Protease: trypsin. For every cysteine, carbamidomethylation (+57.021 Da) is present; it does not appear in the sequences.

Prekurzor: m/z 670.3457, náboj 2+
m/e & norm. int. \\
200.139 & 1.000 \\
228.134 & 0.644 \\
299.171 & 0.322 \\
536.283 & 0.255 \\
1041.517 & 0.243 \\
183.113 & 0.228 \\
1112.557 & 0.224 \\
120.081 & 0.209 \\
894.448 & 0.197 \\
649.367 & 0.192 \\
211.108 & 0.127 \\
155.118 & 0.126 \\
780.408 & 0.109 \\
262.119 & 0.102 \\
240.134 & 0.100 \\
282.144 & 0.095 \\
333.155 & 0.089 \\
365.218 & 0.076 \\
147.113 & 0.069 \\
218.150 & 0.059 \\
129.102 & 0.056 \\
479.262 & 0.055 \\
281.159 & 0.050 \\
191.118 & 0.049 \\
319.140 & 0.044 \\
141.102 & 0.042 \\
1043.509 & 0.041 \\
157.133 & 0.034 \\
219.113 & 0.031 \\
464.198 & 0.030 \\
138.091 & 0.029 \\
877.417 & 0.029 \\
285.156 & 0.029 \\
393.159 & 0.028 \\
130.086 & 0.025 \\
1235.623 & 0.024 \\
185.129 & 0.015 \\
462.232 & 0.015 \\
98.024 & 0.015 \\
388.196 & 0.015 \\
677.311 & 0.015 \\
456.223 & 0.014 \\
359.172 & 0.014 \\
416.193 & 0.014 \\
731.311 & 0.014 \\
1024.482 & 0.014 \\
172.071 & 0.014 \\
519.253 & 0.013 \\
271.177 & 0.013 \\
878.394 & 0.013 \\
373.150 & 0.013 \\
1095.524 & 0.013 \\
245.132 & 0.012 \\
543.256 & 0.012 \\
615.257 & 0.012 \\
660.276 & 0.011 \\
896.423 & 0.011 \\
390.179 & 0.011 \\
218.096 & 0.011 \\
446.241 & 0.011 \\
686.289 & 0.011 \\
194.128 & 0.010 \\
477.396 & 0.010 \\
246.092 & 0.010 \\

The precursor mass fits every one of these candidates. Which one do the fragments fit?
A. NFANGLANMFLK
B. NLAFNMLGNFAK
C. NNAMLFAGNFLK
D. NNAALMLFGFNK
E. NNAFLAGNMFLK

Option B, NLAFNMLGNFAK. Matching b and y ions: 3 for A, 13 for B, 2 for C, 1 for D and 2 for E.

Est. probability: 99%
Peak labels: y1 +K = 147.113 | y2 +A = 218.150 | y3 +F = 365.218 | y4 +N = 479.262 | y5 +G = 536.283 | y6 +L = 649.367 | y7 +M = 780.408 | y8 +N = 894.448 | y9 +F = 1041.517 | y10 +A = 1112.557 | b2 +NL = 228.134 | b3 +A = 299.171 | b4 +F = 446.241 | y1-H2O = 129.102 | y1-NH3 = 130.086 | y4-NH3 = 462.232 | y5-NH3 = 519.253 | y8-NH3 = 877.417 | y10-NH3 = 1095.524 | b2-NH3 = 211.108 | b3-H2O = 281.159 | b3-NH3 = 282.144 | b5-NH3 = 543.256 | a2 = 200.139 | a3 = 271.177 | int. LA-CO = 157.133 | int. GN = 172.071 | int. LA = 185.129 | int. AF-CO = 191.118 | int. NM-CO = 218.096 | int. AF = 219.113 | int. ML = 245.132 | int. NM = 246.092 | int. FN = 262.119 | int. LGN = 285.156 | int. GNF = 319.140 | int. AFN = 333.155 | int. NML = 359.172 | int. GNFA = 390.179 | int. FNM = 393.159 | int. NMLG = 416.193 | int. AFNM = 464.198 | imm F = 120.081